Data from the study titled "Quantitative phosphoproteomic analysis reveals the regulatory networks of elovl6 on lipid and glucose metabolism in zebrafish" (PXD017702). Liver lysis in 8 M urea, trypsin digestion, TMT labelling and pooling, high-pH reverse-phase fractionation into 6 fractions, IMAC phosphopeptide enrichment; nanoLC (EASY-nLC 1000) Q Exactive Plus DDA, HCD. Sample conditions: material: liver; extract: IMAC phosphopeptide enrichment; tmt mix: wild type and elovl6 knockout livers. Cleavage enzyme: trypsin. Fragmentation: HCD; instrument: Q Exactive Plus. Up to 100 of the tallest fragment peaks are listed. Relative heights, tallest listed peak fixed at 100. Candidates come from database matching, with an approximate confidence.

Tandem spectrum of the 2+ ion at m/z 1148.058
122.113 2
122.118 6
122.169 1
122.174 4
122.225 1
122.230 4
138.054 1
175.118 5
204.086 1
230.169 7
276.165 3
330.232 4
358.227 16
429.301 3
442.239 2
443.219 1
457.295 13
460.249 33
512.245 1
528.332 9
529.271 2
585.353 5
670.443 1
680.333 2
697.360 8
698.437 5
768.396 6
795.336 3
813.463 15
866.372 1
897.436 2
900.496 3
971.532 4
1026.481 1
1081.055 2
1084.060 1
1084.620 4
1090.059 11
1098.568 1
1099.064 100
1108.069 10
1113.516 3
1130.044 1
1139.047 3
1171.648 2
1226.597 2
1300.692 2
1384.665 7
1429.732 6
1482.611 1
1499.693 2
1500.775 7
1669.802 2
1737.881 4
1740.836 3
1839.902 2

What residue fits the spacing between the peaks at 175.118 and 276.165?
Spacing 101.047 -> threonine (T), residue mass 101.048.

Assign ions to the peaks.
175.12  y1
276.17  y2
460.25  y4
795.34  y7
866.37  y8
358.23  b1
457.30  b2
528.33  b3
585.35  b4
698.44  b5
813.46  b6
900.50  b7
971.53  b8
1084.62  b9
1171.65  b10
1300.69  b11
1429.73  b12
1500.78  b13
442.24  y4-H2O
443.22  y4-NH3
529.27  y5-H3PO4
697.36  y7-H3PO4
768.40  y8-H3PO4
897.44  y9-H3PO4
1026.48  y10-H3PO4
1113.52  y11-H3PO4
1226.60  y12-H3PO4
1384.67  y14-H3PO4
1499.69  y15-H3PO4
1669.80  y17-H3PO4
1740.84  y18-H3PO4
1839.90  y19-H3PO4
1737.88  b16-H3PO4
330.23  a1
429.30  a2
670.44  a5
1099.06  prec-H3PO4 2+
1139.05  prec-H2O 2+
230.17  whole tag

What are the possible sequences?
1) (tmt)-QVAGLDSALSEEAPAS(ph)PSTR: 99%

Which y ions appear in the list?
y1, y2, y4, y7 and y8.

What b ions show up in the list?
b1, b2, b3, b4, b5, b6, b7, b8, b9, b10, b11, b12 and b13.

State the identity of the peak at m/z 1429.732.
m/z 1429.732 = b12; the first 12 residues (QVAGLDSALSEE), charge 1+.